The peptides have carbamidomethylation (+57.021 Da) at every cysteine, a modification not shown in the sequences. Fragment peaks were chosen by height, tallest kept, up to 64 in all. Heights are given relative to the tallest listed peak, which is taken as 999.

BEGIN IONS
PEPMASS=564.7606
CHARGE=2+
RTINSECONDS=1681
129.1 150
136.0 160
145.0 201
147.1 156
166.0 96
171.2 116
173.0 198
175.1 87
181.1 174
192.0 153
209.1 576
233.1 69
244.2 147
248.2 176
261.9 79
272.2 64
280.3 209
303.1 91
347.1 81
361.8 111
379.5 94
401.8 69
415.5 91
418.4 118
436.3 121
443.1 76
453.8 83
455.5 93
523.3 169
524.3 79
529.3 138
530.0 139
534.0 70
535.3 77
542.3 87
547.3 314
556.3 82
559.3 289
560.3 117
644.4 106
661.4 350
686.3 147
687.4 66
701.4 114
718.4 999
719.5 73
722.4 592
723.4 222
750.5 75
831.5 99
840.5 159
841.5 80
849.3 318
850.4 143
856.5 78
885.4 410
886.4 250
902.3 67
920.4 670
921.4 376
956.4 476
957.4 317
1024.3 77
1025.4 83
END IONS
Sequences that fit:
  AHAYYSGMTK, almost certain, 99%
Modifications: none | Elemental formula: C50H73N13O15S | Matched intensity: 35% | Neutral mass: 1127.507 Da
Marked peaks:
- 920.4: y8
- 209.1: b2
- 921.4: y8 isotope
- 849.3: y7
- 280.3: b3
- 248.2: y2
- 181.1: a2
- 523.3: y5
- 136.0: imm. Y
- 147.1: y1
- 129.1: y1-H2O
- 686.3: y6
- 850.4: y7 isotope
- 529.3: y9++
- 436.3: y4
- 347.1: b6++
- 524.3: y5 isotope
- 443.1: b4
- 750.5: b7
- 902.3: y8-H2O
- 687.4: y6 isotope

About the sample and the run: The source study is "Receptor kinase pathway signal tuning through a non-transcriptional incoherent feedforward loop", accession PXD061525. Organism(s): Arabidopsis thaliana. Experimental condition: treatment: CLE45 peptide; material: roots; dose: 20 nM; time: 3 h treatment; extract: anti-GFP immunoprecipitate, gel lane 15-250 kDa. Protease for the digest: trypsin. Instrument for these spectra: Orbitrap Fusion. The fragment scans are low resolution (about ±0.5 m/z).